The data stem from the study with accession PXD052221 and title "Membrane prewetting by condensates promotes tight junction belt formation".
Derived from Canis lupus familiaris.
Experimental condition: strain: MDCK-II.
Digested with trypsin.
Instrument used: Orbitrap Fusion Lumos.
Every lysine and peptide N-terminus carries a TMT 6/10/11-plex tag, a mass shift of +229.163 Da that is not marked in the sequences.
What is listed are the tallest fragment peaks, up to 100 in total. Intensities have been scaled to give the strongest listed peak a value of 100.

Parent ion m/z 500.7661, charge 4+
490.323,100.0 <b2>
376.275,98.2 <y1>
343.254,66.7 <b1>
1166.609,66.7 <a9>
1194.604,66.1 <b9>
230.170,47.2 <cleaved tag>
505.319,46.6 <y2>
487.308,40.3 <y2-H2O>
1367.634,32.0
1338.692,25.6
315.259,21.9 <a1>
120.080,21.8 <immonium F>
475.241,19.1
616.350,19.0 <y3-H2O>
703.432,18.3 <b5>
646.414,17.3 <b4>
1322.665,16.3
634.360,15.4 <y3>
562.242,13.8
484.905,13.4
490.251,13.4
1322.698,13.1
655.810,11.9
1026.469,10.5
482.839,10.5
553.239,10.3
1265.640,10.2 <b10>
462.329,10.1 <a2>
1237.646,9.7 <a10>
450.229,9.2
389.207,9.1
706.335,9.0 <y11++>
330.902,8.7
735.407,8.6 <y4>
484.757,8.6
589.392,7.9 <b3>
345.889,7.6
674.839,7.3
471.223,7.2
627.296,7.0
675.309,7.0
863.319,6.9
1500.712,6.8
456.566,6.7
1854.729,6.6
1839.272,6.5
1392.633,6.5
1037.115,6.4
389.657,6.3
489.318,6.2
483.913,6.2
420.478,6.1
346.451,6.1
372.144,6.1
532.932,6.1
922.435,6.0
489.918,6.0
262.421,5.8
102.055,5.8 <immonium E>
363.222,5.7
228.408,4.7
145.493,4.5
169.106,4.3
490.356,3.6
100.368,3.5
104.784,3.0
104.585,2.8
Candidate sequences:
- IFVGGLNPEATEEK and a calcium ion in place of two protons (+37.947 Da), position not fixed by the fragments [highly likely]
Source protein: Heterogeneous nuclear ribonucleoprotein A/B (HNRNPAB, A0A8C0S7Y3); Neutral mass: 1999.035 Da